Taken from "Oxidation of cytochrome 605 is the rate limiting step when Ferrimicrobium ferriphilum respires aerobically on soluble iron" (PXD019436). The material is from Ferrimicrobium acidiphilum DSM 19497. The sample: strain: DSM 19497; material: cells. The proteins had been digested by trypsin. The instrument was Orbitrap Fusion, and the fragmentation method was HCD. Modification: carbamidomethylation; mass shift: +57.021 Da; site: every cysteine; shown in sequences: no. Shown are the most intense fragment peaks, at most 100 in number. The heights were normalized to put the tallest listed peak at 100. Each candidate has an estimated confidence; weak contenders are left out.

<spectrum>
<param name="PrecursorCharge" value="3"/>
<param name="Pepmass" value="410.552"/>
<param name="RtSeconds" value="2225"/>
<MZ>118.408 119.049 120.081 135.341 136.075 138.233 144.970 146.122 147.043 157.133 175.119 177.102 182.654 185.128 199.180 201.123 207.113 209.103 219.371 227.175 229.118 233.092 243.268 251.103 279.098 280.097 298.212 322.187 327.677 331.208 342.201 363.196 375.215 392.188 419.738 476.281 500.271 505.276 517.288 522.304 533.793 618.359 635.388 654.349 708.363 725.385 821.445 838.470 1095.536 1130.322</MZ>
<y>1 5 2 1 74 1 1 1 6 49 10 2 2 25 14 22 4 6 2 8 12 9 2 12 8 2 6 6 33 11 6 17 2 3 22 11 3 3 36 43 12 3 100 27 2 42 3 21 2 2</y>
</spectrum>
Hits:
  YDILAHWGVR | 99%
Chemical formula: C58H84N16O14
Theoretical neutral mass: 1228.6353 Da
Intensity explained: 71%
Bond coverage: 8 of 9
Measured neutral mass: 1228.634 Da
Fragment assignments:
mz,ion
175.119,y1
331.208,y3
517.288,y4
654.349,y5
327.677,y5^2+
725.385,y6
363.196,y6^2+
838.470,y7
419.738,y7^2+
476.281,y8^2+
533.793,y9^2+
279.098,b2
708.363,y6-NH3
821.445,y7-NH3
251.103,a2
157.133,int(LA-CO)
185.128,int(LA)
199.180,int(IL-CO)
201.123,int(DI-CO)
209.103,int(AH)
227.175,int(IL)
229.118,int(DI)
298.212,int(ILA)
322.187,int(LAH)
342.201,int(DIL)
136.075,imm Y